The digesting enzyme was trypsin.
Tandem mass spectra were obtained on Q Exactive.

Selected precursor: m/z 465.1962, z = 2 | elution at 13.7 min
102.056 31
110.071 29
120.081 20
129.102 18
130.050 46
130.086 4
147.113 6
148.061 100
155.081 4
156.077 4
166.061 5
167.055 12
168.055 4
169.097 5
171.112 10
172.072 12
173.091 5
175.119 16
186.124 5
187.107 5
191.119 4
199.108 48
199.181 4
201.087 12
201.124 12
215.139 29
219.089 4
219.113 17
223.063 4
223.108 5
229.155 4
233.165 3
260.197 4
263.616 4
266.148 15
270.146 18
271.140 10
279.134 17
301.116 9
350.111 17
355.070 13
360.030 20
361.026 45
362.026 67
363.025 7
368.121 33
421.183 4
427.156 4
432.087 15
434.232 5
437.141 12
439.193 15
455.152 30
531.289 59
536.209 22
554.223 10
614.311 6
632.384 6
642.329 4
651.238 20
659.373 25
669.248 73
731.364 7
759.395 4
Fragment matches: 148.061 [y1+ +E]; 368.121 [b3+ +DDH]; 455.152 [b4+ +S]; 554.223 [b5+ +V]; 669.248 [b6+ +D]; 130.050 [y1-H2O+]; 350.111 [b3-H2O+]; 437.141 [b4-H2O+]; 536.209 [b5-H2O+]; 651.238 [b6-H2O+]; 427.156 [a4+]; 439.193 [int(DHSV)]; 102.056 [Imm-E]; 110.071 [Imm-H]
Suggested sequence: DDHSVDIE (very strong, 98%)
Elemental formula: C37H56N10O18 | Calculated monoisotopic mass: 928.3774 Da | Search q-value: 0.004 | Precursor neutral mass: 928.378 Da